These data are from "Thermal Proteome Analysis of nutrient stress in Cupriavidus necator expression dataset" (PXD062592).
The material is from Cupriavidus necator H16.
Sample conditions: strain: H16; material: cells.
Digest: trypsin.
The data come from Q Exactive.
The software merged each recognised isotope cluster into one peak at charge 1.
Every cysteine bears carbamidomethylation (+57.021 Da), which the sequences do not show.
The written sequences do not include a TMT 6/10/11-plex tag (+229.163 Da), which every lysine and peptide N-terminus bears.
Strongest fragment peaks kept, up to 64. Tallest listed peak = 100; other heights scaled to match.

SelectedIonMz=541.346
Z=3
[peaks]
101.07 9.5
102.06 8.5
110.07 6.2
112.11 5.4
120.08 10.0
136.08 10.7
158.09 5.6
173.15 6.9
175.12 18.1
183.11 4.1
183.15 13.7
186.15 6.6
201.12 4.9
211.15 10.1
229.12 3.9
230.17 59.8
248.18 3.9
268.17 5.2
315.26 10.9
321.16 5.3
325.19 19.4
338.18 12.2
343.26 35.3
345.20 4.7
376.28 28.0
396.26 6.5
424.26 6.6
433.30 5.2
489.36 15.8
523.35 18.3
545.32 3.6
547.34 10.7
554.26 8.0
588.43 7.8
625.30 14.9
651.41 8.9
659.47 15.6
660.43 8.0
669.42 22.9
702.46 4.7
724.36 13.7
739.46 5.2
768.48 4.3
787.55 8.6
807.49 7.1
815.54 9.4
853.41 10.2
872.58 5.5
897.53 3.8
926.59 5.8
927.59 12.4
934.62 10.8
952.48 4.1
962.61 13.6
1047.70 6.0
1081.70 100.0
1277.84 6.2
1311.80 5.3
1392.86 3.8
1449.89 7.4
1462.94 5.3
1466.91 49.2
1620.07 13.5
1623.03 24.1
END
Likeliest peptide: DKLFINGK 0.90
Modifications: only the fixed ones
Calculated monoisotopic mass: 1621.0172 Da
Bond coverage: 7 of 7
Protein: Aldehyde dehydrogenase family protein (H16_A1919, Q0KAF1)
Protein positions: 5-12
Ion assignments: 120.08 (imm F); 230.17 (intact tag); 345.20 (b1+); 376.28 (y1+); 433.30 (y2+); 547.34 (y3+); 660.43 (y4+); 702.46 (b2+); 787.55 (a3+); 807.49 (y5+); 815.54 (b3+); 934.62 (a4+); 962.61 (b4+); 1277.84 (y7+)